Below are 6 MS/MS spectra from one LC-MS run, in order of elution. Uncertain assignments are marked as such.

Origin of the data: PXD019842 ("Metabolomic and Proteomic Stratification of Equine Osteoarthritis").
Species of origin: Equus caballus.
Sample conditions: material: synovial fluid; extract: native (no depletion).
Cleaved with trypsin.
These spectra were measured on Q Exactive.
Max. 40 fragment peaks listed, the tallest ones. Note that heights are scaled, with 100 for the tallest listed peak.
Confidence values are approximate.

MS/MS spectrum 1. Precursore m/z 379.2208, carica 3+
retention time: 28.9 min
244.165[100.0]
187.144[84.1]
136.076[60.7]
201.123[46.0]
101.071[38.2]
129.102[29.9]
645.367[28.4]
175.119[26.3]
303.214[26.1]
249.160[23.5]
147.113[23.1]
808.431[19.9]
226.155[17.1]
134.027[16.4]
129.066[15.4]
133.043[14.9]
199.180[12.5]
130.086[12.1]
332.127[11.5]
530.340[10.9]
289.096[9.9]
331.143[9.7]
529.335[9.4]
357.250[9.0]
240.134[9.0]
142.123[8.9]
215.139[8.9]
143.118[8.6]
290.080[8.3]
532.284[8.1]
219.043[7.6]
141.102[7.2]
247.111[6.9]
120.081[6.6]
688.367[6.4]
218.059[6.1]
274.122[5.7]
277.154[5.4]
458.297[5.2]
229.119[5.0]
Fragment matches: imm Y (136.076), y1 (175.119), a2 (187.144), b2 (215.139), y2 (303.214), y4 (530.340), y5 (645.367), y6 (808.431)
Top candidate: TLIYDLNKR - 75%; another sequence or form - 25%

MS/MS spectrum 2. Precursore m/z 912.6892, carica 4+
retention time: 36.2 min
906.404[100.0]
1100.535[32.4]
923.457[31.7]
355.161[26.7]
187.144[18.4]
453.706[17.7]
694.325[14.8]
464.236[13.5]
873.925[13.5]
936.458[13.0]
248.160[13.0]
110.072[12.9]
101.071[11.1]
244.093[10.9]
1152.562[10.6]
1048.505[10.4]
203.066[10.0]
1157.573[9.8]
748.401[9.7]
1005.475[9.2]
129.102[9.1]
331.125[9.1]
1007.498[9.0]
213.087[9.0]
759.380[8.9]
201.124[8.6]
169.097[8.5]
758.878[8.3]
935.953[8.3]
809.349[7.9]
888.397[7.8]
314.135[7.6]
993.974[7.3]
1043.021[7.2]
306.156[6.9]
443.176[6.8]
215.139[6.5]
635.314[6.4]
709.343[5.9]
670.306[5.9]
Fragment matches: imm Q (101.071), imm H (110.072), y1-H2O (129.102), int PA (169.097), a2 (187.144), int LS (201.124), int SD (203.066), int DP (213.087), b2 (215.139), int QN[Deamidated] (244.093), y2 (248.160), int PAH (306.156), int PDT (314.135), int SDQ (331.125), int PAAD (355.161), int PDTE (443.176), y8++ (453.706), y4 (464.236), b6 (635.314), y6 (694.325), b7 (748.401), y7 (809.349), b16++ (873.925), y8-H2O (888.397), y8 (906.404), b17++ (923.457), y9 (1005.475), b19++ (1007.498), b20++ (1043.021), b10 (1048.505), b21++ (1100.535)
Top candidate: TLDPAHLGQN[Deamidated]GVQREEVPAADLSDQVPDTESETK - 85%; another sequence or form - 15%
Modifications: deamidation on N10
Formula: C152H243N43O61
Matched intensity: 86%

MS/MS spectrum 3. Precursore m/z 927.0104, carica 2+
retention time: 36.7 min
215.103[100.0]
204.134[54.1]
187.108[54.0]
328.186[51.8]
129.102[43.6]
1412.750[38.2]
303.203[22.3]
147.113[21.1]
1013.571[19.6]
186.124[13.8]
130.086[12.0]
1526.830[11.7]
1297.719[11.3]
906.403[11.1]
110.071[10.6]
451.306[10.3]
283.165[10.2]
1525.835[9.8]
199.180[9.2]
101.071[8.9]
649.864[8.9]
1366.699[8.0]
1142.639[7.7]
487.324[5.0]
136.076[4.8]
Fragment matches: imm Q (101.071), y1-H2O (129.102), y1-NH3 (130.086), y1 (147.113), y2-H2O (186.124), a2 (187.108), y2 (204.134), b2 (215.103), y3 (303.203), b3 (328.186), y5 (487.324), y10 (1013.571), y13 (1297.719), b13 (1366.699), y14 (1412.750), y15 (1525.835), y15 13C (1526.830)
Top candidate: DVLLN[Deamidated]GVQPSRADALVGK - 95%
Modifications: deamidation on N5
Formula: C80H137N23O27
Matched intensity: 87%

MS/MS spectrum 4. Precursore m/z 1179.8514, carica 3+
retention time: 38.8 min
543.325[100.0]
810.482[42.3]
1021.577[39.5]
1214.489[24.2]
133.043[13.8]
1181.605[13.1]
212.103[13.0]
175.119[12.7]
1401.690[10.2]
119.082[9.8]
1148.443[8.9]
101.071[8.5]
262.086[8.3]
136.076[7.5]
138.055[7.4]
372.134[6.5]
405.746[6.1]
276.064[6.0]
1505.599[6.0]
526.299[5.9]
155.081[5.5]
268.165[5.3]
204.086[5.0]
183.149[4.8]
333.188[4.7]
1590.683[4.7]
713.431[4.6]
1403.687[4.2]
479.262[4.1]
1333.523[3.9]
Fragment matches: imm Q (101.071), imm C(cam) (133.043), imm Y (136.076), int PG (155.081), y1 (175.119), int PN (212.103), b2 (262.086), int PGI (268.165), int C[Carbamidomethyl]D (276.064), y3 (333.188), b3-H2O (372.134), y8++ (405.746), int PNPGI (479.262), y5-NH3 (526.299), y5 (543.325), y7 (713.431), y8 (810.482), y10 (1021.577), b9 (1148.443), y11 (1181.605), b11 (1333.523), y13 (1401.690), b13 (1505.599)
Top candidate: TC[Carbamidomethyl]QEN[Deamidated]GRWDGQTAIC[Carbamidomethyl]DDGAGYC[Carbamidomethyl]PNPGIPLGTR - 85%; another sequence or form - 15%
Modifications: carbamidomethylation on C2, deamidation on N5, carbamidomethylation on C15 and carbamidomethylation on C22
Formula: C145H221N45O53S3
Matched intensity: 85%

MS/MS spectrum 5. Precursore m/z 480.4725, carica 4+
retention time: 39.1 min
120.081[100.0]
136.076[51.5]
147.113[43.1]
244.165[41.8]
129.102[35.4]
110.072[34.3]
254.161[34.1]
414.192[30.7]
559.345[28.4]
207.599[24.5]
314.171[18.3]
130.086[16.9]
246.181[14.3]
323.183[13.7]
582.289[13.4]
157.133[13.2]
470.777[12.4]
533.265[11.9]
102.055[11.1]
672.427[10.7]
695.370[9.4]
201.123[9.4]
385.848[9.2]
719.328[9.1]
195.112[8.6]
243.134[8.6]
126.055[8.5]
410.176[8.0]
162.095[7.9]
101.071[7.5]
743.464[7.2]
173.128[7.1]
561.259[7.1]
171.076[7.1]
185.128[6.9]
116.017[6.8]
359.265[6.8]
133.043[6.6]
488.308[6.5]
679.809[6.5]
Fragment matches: imm E (102.055), imm F (120.081), y1-H2O (129.102), y1-NH3 (130.086), imm C(cam) (133.043), imm Y (136.076), y1 (147.113), int AL-CO (157.133), int AL (185.128), b3++ (207.599), y2 (244.165), b2 (254.161), b3 (414.192), a4 (533.265), b4 (561.259), y12++ (679.809), b6 (719.328)
Top candidate: RPC[Carbamidomethyl]FSALELDEGYVPK plus a calcium ion in place of two protons (+37.947 Da), site not determined - 40%; another sequence or form - 60%

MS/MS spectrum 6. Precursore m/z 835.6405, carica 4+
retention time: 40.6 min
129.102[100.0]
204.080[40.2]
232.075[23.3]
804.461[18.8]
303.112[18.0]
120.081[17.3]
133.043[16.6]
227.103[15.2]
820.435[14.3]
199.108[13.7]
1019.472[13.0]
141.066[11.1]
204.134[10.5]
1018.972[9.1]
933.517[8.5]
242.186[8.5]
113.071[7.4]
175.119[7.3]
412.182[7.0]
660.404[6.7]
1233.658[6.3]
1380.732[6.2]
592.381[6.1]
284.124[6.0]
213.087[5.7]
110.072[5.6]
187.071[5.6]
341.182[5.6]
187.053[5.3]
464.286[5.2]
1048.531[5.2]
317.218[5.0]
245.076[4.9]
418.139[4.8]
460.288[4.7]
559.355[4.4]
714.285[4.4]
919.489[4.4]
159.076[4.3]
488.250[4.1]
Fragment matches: imm H (110.072), imm F (120.081), a1 (133.043), y1 (175.119), a2 (204.080), b2 (232.075), b3 (303.112), b4 (418.139), y4 (460.288), y5 (559.355), y6 (660.404), y7 (820.435), y8 (933.517), y11 (1233.658), y12 (1380.732)
Top candidate: C[Carbamidomethyl]AADESAENC[Carbamidomethyl]DKSLH[Carbamidomethyl]TLFGDKLC[Carbamidomethyl]TVATLR - 15%; C[Carbamidomethyl]AADESAENC[Carbamidomethyl]DK[Carbamidomethyl]SLHTLFGDKLC[Carbamidomethyl]TVATLR - 5%; another sequence or form - 80%